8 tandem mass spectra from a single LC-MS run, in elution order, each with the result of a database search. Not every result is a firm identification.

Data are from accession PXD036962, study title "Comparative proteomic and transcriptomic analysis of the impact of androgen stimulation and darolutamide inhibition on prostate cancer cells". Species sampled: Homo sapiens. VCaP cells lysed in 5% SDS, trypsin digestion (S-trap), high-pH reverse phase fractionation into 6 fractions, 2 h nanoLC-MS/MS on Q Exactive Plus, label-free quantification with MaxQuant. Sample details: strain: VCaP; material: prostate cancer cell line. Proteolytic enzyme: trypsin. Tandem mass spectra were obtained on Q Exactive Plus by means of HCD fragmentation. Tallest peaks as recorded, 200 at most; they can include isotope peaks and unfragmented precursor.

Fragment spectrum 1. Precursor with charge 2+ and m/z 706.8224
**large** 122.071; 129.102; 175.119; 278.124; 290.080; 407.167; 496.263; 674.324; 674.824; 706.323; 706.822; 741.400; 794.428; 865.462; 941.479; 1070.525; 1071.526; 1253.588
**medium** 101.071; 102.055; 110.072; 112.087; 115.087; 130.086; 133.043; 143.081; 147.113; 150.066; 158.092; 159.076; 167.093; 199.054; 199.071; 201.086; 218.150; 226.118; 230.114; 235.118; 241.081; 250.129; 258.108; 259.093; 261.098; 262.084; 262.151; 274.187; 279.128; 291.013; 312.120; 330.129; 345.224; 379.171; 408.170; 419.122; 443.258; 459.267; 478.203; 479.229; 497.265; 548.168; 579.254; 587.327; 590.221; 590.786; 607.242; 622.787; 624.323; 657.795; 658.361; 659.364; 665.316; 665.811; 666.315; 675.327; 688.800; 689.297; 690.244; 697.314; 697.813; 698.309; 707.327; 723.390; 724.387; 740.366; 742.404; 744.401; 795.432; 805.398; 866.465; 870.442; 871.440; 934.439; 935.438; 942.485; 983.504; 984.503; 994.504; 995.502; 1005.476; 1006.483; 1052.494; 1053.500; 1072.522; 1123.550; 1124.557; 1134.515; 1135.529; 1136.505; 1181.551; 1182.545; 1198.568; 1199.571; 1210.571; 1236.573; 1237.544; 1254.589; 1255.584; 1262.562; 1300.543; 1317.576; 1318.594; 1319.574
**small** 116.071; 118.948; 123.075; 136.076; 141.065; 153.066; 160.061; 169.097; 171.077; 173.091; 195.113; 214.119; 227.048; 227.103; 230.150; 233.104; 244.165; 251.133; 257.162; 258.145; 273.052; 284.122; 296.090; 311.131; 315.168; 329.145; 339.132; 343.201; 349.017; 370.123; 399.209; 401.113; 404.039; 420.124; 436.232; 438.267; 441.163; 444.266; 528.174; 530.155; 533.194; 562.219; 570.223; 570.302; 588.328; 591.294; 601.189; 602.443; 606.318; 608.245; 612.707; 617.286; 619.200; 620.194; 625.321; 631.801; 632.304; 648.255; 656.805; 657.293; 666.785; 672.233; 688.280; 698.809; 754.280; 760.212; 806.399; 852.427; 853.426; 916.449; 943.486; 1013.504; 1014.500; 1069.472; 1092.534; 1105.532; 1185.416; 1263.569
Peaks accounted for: 175.119 y1, 262.151 y2, 399.209 y3, 496.263 y4, 624.323 y5, 723.390 y6, 794.428 y7, 865.462 y8, 994.504 y9, 1123.550 y10, 290.080 b2, 419.122 b3, 548.168 b4, 619.200 b5, 690.244 b6, 158.092 y1-NH3, 606.318 y5-H2O, 1105.532 y10-H2O, 401.113 b3-H2O, 530.155 b4-H2O, 601.189 b5-H2O, 672.233 b6-H2O, 133.043 a1, 262.084 a2, 697.813 parent-H2O(2+), 312.120 int. EEA-H2O, 330.129 int. EEA, 101.071 immonium Q, 102.055 immonium E, 110.072 immonium H, 112.087 immonium R-NH3, 420.124 b3 13C, 497.265 y4 13C, 625.321 y5 13C, 724.387 y6 13C, 795.432 y7 13C, 866.465 y8 13C, 995.502 y9 13C, 1124.557 y10 13C
Call: C[+57.0215]EEEAAVQPHSR, 90%
Chemical formula: C56H89N19O22S; Theoretical neutral mass: 1411.6150 Da; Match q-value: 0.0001

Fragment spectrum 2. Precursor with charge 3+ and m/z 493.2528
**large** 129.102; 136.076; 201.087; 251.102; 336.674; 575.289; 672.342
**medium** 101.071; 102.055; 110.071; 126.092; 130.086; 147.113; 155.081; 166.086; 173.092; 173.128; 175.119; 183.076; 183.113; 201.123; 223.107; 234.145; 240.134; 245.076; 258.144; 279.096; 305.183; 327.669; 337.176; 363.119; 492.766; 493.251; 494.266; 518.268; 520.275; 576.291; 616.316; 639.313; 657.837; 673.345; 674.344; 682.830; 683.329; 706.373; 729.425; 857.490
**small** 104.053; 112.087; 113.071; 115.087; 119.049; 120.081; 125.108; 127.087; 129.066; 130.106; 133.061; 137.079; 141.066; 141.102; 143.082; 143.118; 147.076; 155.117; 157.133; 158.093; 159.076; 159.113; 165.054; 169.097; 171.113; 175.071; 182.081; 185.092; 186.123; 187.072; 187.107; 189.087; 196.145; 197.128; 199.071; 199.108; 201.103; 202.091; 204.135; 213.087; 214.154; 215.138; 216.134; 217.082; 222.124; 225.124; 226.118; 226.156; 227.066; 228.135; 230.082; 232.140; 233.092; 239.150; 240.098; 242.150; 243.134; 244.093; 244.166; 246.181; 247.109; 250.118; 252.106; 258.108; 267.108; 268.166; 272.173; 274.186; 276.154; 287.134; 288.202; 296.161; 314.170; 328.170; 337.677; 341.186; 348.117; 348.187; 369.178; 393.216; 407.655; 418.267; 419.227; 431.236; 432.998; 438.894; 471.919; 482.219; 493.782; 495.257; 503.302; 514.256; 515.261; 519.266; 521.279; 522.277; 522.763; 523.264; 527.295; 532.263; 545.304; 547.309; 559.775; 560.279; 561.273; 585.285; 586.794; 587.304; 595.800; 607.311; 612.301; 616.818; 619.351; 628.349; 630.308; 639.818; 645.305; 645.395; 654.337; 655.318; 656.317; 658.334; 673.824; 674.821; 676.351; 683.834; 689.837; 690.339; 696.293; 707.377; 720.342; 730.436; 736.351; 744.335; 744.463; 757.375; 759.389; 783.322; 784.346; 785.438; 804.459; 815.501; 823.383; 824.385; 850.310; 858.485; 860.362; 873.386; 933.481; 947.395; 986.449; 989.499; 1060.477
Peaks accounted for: 147.113 y1, 234.145 y2, 305.183 y3, 418.267 y4, 547.309 y5, 676.351 y6, 933.481 y8, 595.800 y10(2+), 639.313 y11(2+), 682.830 y12(2+), 201.123 b2, 1060.477 b9, 129.102 y1-H2O, 130.086 y1-NH3, 216.134 y2-H2O, 522.277 y9-H2O(2+), 522.763 y9-NH3(2+), 586.794 y10-H2O(2+), 630.308 y11-H2O(2+), 673.824 y12-H2O(2+), 183.113 b2-H2O, 173.128 a2, 493.251 parent(3+), 101.071 immonium Q, 102.055 immonium E, 130.106 y1-H2O 13C, 523.264 y9-NH3(2+) 13C, 639.818 y11(2+) 13C, 683.329 y12(2+) 13C, 683.834 y12(2+) 13C2
Call: LSSEQEKEEIASK, 99%
Chemical formula: C61H104N16O26; Theoretical neutral mass: 1476.7308 Da; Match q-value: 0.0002
Probable second peptide in the scan: EALPGSGQAR [z=2] - 175.119 y1, 201.087 b2, 314.170 b3, 431.236 y4, 518.268 y5, 575.289 y6, 612.301 b7, 672.342 y7

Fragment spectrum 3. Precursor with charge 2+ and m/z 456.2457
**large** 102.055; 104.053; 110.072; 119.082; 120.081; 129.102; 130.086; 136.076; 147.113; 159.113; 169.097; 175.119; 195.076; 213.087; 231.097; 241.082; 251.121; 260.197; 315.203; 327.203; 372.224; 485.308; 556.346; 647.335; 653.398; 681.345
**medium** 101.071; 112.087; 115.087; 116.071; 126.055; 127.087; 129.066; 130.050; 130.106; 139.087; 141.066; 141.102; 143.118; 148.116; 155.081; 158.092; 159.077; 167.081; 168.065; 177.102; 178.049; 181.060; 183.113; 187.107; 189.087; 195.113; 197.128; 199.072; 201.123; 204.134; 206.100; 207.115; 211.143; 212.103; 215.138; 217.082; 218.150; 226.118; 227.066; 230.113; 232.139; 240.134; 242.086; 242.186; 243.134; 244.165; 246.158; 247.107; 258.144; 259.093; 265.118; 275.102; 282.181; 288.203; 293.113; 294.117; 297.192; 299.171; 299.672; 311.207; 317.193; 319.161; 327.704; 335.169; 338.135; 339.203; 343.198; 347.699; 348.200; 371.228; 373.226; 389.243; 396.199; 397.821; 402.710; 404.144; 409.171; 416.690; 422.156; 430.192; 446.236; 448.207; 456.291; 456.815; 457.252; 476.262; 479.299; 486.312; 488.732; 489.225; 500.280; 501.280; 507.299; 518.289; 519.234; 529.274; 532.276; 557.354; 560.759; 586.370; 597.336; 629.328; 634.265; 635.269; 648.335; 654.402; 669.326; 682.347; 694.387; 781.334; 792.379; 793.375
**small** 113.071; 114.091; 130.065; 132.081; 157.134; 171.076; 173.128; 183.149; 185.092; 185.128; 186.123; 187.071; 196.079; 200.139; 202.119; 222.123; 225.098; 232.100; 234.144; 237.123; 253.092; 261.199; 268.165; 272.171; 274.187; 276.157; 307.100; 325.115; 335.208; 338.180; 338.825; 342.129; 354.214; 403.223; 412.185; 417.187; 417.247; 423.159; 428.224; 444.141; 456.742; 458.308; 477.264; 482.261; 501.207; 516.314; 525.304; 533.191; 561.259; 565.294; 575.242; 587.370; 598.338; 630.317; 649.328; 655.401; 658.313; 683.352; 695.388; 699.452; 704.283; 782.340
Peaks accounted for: 147.113 y1, 218.150 y2, 315.203 y3, 372.224 y4, 485.308 y5, 556.346 y6, 653.398 y7, 327.203 y7(2+), 259.093 b2, 129.102 y1-H2O, 130.086 y1-NH3, 200.139 y2-H2O, 201.123 y2-NH3, 297.192 y3-H2O, 354.214 y4-H2O, 241.082 b2-H2O, 338.135 b3-H2O, 409.171 b4-H2O, 102.055 a1, 231.097 a2, 226.118 int. GPA, 268.165 int. LGP, 282.181 int. PAL, 339.203 int. PALG, 148.116 y1 13C, 232.100 a2 13C, 242.086 b2-H2O 13C, 327.704 y7(2+) 13C, 373.226 y4 13C, 486.312 y5 13C, 557.354 y6 13C, 654.402 y7 13C, 655.401 y7 13C2
Call: EEPALGPAK, 99%
Chemical formula: C40H66N10O14; Theoretical neutral mass: 910.4760 Da; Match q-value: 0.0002

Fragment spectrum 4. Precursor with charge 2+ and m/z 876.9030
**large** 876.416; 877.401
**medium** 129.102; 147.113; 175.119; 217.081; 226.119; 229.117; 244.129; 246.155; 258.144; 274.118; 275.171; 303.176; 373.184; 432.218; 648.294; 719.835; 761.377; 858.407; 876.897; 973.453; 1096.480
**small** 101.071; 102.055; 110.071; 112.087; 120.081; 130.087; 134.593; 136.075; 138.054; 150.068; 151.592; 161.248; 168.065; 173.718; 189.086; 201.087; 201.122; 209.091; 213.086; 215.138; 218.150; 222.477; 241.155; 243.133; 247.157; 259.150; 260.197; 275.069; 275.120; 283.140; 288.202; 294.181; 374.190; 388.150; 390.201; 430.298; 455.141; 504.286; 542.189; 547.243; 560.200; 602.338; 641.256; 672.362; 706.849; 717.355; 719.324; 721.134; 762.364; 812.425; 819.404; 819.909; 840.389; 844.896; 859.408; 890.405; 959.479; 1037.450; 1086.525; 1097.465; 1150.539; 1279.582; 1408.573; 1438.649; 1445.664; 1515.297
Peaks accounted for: 175.119 y1, 303.176 y2, 432.218 y3, 547.243 y4, 648.294 y5, 761.377 y6, 1037.450 y8, 1150.539 y9, 1279.582 y10, 244.129 b2, 973.453 y8-CH4SO, 1445.664 y12-CH4SO, 226.119 b2-H2O, 844.896 parent-CH4SO(2+), 876.897 parent(2+), 101.071 immonium Q, 102.055 immonium E, 112.087 immonium R-NH3
Call: DKTEELM[+15.9949]ELTDEQR, 90%; KDTEELM[+15.9949]ELTDEQR, 10%
The order of two neighbouring residues is in doubt.
Chemical formula: C70H117N19O31S; Theoretical neutral mass: 1751.7884 Da; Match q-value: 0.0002

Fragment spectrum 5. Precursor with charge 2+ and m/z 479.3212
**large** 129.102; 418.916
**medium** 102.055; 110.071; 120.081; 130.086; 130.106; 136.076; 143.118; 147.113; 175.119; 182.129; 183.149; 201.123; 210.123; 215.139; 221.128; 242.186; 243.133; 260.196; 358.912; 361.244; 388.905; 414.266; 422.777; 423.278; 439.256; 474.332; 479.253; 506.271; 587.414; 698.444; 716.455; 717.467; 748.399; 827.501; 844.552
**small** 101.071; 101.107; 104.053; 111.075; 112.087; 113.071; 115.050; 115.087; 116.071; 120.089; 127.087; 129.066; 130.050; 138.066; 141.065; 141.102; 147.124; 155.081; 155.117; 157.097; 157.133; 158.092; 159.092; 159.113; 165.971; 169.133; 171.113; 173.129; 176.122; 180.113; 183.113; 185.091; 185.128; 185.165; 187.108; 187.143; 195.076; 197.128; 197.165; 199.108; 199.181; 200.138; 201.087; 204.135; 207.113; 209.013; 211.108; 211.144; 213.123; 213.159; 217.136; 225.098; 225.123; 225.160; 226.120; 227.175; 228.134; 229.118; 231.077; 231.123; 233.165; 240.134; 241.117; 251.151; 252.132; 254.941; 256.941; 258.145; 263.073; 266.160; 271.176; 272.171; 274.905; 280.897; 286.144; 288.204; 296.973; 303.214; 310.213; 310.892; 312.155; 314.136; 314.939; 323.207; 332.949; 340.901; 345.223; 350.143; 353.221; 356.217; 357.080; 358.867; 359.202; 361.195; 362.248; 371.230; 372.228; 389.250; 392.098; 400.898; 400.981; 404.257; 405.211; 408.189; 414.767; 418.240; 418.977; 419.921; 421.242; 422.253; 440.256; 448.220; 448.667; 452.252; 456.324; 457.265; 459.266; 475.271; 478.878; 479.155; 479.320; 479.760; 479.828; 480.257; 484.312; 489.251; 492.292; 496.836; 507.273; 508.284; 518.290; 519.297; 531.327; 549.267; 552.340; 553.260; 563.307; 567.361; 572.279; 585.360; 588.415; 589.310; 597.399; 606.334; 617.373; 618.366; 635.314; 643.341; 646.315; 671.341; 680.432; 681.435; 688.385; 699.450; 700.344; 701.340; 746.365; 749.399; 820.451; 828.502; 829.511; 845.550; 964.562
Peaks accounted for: 147.113 y1, 260.196 y2, 361.244 y3, 474.332 y4, 587.414 y5, 716.455 y6, 844.552 y7, 422.777 y7(2+), 242.186 b2, 371.230 b3, 484.312 b4, 597.399 b5, 698.444 b6, 129.102 y1-H2O, 130.086 y1-NH3, 456.324 y4-H2O, 414.266 y7-NH3(2+), 225.160 b2-NH3, 353.221 b3-H2O, 680.432 b6-H2O, 479.320 parent(2+), 101.107 immonium K, 102.055 immonium E, 130.106 y1-H2O 13C, 362.248 y3 13C, 414.767 y7-NH3(2+) 13C, 423.278 y7(2+) 13C, 588.415 y5 13C, 681.435 b6-H2O 13C, 699.450 b6 13C, 845.550 y7 13C
Call: LKEILTLK, 80%; LKEILTIK, 20%
The sequence fits with Ile and with Leu.

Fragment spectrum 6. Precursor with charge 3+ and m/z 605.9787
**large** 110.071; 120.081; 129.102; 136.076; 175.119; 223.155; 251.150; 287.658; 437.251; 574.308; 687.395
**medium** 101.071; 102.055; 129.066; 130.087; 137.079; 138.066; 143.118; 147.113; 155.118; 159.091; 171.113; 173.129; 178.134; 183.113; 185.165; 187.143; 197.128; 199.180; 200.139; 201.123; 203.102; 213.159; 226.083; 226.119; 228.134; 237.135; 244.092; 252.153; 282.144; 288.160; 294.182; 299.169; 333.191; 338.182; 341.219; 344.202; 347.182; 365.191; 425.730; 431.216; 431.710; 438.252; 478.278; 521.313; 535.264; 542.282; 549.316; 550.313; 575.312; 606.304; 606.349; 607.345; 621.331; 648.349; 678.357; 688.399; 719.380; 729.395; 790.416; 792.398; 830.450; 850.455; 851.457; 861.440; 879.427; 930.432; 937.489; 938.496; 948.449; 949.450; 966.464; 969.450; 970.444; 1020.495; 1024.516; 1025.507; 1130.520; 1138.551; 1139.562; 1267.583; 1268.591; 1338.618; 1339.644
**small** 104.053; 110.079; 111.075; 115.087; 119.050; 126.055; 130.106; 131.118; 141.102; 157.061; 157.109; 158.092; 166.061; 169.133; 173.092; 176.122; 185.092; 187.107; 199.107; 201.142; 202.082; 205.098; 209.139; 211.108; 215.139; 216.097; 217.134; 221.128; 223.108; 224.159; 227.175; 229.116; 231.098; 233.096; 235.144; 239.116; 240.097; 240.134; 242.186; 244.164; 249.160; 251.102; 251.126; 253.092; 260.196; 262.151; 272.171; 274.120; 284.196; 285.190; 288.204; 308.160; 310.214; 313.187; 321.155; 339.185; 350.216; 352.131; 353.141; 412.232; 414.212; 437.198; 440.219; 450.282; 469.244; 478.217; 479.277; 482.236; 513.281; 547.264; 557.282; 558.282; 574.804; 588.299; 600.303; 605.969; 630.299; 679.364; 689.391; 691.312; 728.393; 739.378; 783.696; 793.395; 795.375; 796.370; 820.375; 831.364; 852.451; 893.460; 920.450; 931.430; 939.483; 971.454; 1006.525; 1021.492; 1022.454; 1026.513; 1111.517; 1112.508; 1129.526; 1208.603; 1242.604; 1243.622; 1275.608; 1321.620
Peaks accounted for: 175.119 y1, 338.182 y2, 437.251 y3, 574.308 y4, 287.658 y4(2+), 687.395 y5, 344.202 y5(2+), 850.455 y6, 425.730 y6(2+), 937.489 y7, 469.244 y7(2+), 1024.516 y8, 1138.551 y9, 251.150 b2, 365.191 b3, 478.278 b4, 549.316 b5, 678.357 b6, 792.398 b7, 879.427 b8, 440.219 b8(2+), 966.464 b9, 1129.526 b10, 1242.604 b11, 157.109 y1-H2O, 158.092 y1-NH3, 321.155 y2-NH3, 557.282 y4-NH3, 1321.620 y11-NH3, 347.182 b3-H2O, 431.216 b8-H2O(2+), 431.710 b8-NH3(2+), 948.449 b9-H2O, 1111.517 b10-H2O, 223.155 a2, 450.282 a4, 600.303 parent-NH3(3+), 200.139 int. LN-CO, 202.082 int. NS, 209.139 int. HV-CO, 216.097 int. EN-CO, 223.108 int. SY-CO, 226.083 int. EN-H2O, 228.134 int. LN, 237.135 int. HV, 244.092 int. EN, 251.102 int. SY, 299.169 int. NLA, 341.219 int. LNL, 350.216 int. IHV, 414.212 int. YIH, 513.281 int. YIHV, 102.055 immonium E, 110.071 immonium H, 136.076 immonium Y, 111.075 immonium H 13C, 137.079 immonium Y 13C, 176.122 y1 13C, 201.142 int. LN-CO 13C, 224.159 a2 13C, 252.153 b2 13C, 288.160 y4(2+) 13C, 339.185 y2 13C, 438.252 y3 13C, 575.312 y4 13C, 679.364 b6 13C, 688.399 y5 13C, 793.395 b7 13C, 851.457 y6 13C, 938.496 y7 13C, 949.450 b9-H2O 13C, 1130.520 b10 13C, 1139.562 y9 13C
Call: HLNLAENSSYIHVYR, 99%
Chemical formula: C81H122N24O24; Theoretical neutral mass: 1814.9064 Da; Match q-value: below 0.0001

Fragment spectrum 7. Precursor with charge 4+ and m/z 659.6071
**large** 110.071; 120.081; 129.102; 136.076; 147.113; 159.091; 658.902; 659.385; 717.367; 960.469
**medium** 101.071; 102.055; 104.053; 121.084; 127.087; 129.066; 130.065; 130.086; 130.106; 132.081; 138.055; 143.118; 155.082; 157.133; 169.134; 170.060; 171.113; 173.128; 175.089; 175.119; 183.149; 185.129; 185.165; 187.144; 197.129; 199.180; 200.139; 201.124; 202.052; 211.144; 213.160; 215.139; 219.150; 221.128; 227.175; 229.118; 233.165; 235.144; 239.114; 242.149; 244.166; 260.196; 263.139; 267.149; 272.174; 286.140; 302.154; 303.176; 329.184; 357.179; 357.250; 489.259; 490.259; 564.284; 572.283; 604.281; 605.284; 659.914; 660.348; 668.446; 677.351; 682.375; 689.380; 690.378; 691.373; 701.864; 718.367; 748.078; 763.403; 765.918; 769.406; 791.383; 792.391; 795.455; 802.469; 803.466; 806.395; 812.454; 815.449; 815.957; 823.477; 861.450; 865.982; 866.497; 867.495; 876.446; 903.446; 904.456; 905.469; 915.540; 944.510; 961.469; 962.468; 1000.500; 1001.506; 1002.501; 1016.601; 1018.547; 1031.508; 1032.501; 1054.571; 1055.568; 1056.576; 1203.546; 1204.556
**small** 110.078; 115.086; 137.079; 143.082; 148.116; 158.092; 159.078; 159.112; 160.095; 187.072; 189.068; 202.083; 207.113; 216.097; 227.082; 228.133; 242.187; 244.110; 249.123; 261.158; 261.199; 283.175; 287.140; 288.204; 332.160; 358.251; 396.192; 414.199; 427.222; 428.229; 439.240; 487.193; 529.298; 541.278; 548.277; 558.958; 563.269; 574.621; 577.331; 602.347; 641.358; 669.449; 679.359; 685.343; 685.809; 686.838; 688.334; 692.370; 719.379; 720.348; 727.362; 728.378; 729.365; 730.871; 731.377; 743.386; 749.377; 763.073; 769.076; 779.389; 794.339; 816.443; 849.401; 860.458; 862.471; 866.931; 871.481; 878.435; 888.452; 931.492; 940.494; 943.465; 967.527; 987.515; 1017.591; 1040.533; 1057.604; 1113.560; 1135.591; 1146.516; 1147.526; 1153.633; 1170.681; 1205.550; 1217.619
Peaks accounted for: 147.113 y1, 260.196 y2, 357.250 y3, 602.347 y6, 689.380 y7, 802.469 y8, 915.540 y9, 1016.601 y10, 577.331 y11(2+), 871.481 y16(2+), 769.076 y21(3+), 428.229 b4, 685.343 b12(2+), 129.102 y1-H2O, 130.086 y1-NH3, 242.187 y2-H2O, 242.149 y5-H2O(2+), 862.471 y16-H2O(2+), 931.492 y17-NH3(2+), 876.446 b8-H2O, 175.089 a2, 101.071 immonium Q, 102.055 immonium E, 104.053 immonium M, 110.071 immonium H, 130.106 y1-H2O 13C, 148.116 y1 13C, 261.199 y2 13C, 358.251 y3 13C, 690.378 y7 13C, 769.406 y21(3+) 13C, 803.466 y8 13C
Call: AMKPVETHSLQM[+15.9949]LHTILSTGSPLK, 60%; AM[+15.9949]KPVETHSLQMLHTILSTGSPLK, 30%
The fragments leave the site open.
Probable second peptide in the scan: VYSTALSSFLTK [z=2] - 263.139 b2, 682.375 y6, 795.455 y7, 866.497 y8, 1054.571 y10

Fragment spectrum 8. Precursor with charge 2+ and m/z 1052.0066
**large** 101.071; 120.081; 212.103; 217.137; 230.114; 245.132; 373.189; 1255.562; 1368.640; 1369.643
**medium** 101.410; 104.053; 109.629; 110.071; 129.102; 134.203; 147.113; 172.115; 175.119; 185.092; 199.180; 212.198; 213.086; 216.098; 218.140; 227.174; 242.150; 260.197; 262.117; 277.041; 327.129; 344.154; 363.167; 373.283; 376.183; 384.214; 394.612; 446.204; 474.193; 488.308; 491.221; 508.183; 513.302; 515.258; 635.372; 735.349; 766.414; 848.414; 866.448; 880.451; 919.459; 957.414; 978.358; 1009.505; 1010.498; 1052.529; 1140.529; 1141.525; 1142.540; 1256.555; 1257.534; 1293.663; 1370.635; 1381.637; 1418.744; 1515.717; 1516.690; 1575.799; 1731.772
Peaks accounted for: 147.113 y1, 260.197 y2, 373.283 y3, 488.308 y4, 635.372 y5, 766.414 y6, 880.451 y7, 1009.505 y8, 1140.529 y9, 1255.562 y10, 1368.640 y11, 1515.717 y12, 245.132 b2, 373.189 b3, 735.349 b6, 129.102 y1-H2O, 217.137 a2, 199.180 int. LL-CO, 212.103 int. QT-H2O, 216.098 int. TN, 227.174 int. LL, 230.114 int. QT, 242.150 int. IQ, 262.117 int. NF, 344.154 int. QTN, 363.167 int. TNF, 376.183 int. FID, 491.221 int. QTNF, 508.183 int. NMFD, 101.071 immonium Q, 104.053 immonium M, 120.081 immonium F, 218.140 a2 13C, 1141.525 y9 13C, 1256.555 y10 13C, 1369.643 y11 13C, 1370.635 y11 13C2
Call: MIQTNFIDMENMFDLLK, 99%
Chemical formula: C93H147N21O28S3; Theoretical neutral mass: 2101.9887 Da; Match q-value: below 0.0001